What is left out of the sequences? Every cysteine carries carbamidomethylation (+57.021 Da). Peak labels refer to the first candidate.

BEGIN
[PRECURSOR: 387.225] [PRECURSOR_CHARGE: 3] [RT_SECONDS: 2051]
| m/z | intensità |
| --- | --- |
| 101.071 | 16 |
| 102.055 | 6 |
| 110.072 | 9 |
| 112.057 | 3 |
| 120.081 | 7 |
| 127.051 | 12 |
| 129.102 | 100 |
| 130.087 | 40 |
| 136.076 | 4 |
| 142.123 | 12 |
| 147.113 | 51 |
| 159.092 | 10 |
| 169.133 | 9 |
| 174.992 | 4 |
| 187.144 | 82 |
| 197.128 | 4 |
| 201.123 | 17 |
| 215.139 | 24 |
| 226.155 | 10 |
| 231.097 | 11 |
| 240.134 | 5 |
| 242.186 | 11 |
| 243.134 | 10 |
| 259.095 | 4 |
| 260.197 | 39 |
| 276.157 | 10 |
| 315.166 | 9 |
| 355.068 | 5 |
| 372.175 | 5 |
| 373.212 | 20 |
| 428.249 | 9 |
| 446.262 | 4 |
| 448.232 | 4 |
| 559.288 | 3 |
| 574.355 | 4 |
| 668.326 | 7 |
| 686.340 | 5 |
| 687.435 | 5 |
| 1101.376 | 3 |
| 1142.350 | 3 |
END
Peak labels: y1 +K (147.113); y2 +I (260.197); y4 +AD (446.262); y5 +K (574.355); y6 +L (687.435); b2 +TL (215.139); y1-H2O (129.102); y1-NH3 (130.087); y2-H2O (242.186); y4-H2O (428.249); b2-H2O (197.128); a2 (187.144); EE-CO internal (231.097); LE internal (243.134); EE internal (259.095); KAD internal (315.166); LEE internal (372.175); Imm-E (102.055)
Likeliest peptide: TLEELKADIK [secure]
Mods: none
Theoretical neutral mass: 1158.6496 Da
Intensity explained: 70%
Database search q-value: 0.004
Protein match: Trigger factor (tig, S5ZTX2)
Residues: 272-281

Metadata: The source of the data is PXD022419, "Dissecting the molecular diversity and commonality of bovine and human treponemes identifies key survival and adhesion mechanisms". Conditions of this sample: organism: Treponema pedis; material: cell pellet. The protein sample was treated with trypsin for digestion. MS/MS acquired on Q Exactive.